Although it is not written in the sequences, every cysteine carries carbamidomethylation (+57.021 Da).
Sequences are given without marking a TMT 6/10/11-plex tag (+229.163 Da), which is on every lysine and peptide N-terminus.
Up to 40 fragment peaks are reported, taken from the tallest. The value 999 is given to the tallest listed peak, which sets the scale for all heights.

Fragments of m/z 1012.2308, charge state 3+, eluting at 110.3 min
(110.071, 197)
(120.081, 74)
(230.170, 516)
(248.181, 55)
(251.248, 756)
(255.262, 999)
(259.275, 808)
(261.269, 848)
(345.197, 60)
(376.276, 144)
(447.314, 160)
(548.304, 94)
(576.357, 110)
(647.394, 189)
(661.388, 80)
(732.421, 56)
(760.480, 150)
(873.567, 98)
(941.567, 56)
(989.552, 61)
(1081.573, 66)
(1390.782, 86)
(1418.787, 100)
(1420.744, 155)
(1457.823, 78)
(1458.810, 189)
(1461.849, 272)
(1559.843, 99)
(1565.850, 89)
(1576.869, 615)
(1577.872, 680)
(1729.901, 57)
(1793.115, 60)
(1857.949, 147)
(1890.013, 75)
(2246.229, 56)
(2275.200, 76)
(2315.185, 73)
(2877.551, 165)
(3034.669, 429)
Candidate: NGFIQSLKDDPSQSANLLAEAK with an M+1 precursor [uncertain, 45%]; or NGFIQSLKDDPSQ[Deamidated]SANLLAEAK [outside chance, 30%]; or NGFIQSLKDDPSQSAN[Deamidated]LLAEAK [outside chance, 10%]
Source protein: Immunoglobulin G-binding protein A (spa, P38507)
Protein's organism: Staphylococcus aureus
Neutral mass: 3033.671 Da (M+1 peak)
Peak identities, assuming the first:
(110.071, 197) <?>
(120.081, 74) <imm(F)>
(230.170, 516) <tag ion>
(248.181, 55) <?>
(251.248, 756) <?>
(255.262, 999) <?>
(259.275, 808) <?>
(261.269, 848) <?>
(345.197, 60) <?>
(376.276, 144) <y1>
(447.314, 160) <y2>
(548.304, 94) <b3>
(576.357, 110) <y3>
(647.394, 189) <y4>
(661.388, 80) <b4>
(732.421, 56) <?>
(760.480, 150) <y5>
(873.567, 98) <y6>
(941.567, 56) <?>
(989.552, 61) <?>
(1081.573, 66) <?>
(1390.782, 86) <?>
(1418.787, 100) <?>
(1420.744, 155) <?>
(1457.823, 78) <y12>
(1458.810, 189) <?>
(1461.849, 272) <b9>
(1559.843, 99) <b10-17>
(1565.850, 89) <?>
(1576.869, 615) <b10>
(1577.872, 680) <b10 M+1>
(1729.901, 57) <?>
(1793.115, 60) <?>
(1857.949, 147) <?>
(1890.013, 75) <?>
(2246.229, 56) <?>
(2275.200, 76) <?>
(2315.185, 73) <?>
(2877.551, 165) <?>
(3034.669, 429) <?>

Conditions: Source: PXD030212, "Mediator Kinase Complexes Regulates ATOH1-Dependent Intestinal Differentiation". Biological source: Mus musculus. The study asks how the Mediator kinases CDK8 and CDK19 control intestinal secretory cell differentiation. Mouse small intestinal organoids lacking both kinases were compared with wild-type organoids by phospho-proteomics, and Mediator and SWI/SNF interactors were identified by immunoprecipitation (MED1, MED12, ARID1A, IgG controls). The one deposited run is a TMT-multiplexed mix of conditions. The sample: material: small intestinal organoids. Protein digestion was performed with trypsin. Spectra were acquired on Orbitrap Exploris 480.